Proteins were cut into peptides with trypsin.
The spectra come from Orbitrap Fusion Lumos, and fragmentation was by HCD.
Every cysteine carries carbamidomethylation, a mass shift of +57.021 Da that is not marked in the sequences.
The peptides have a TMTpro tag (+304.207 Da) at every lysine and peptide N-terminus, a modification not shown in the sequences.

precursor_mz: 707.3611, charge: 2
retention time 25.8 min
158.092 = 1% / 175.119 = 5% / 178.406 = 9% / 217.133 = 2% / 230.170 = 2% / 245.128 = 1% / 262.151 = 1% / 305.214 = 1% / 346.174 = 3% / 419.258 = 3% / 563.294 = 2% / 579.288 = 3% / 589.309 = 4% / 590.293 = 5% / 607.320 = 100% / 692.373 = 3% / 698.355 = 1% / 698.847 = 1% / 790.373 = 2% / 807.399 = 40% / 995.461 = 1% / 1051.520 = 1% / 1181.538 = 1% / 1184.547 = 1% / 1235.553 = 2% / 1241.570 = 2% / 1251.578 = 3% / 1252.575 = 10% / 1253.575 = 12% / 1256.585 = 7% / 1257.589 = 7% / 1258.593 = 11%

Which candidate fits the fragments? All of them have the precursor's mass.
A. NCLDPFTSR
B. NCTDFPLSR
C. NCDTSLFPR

Candidate A, NCLDPFTSR.

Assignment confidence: 0.99
Explained peaks: 175.119 = y1 +R; 262.151 = y2 +S; 607.320 = y5 +PFT; 995.461 = y8 +CLD; 419.258 = b1 +N; 579.288 = b2 +C; 692.373 = b3 +L; 807.399 = b4 +D; 1051.520 = b6 +PF; 158.092 = y1-17; 245.128 = y2-17; 346.174 = y3-17; 589.309 = y5-18; 590.293 = y5-17; 790.373 = b4-17; 698.355 = prec-18^2+; 698.847 = prec-17^2+; 305.214 = cleaved tag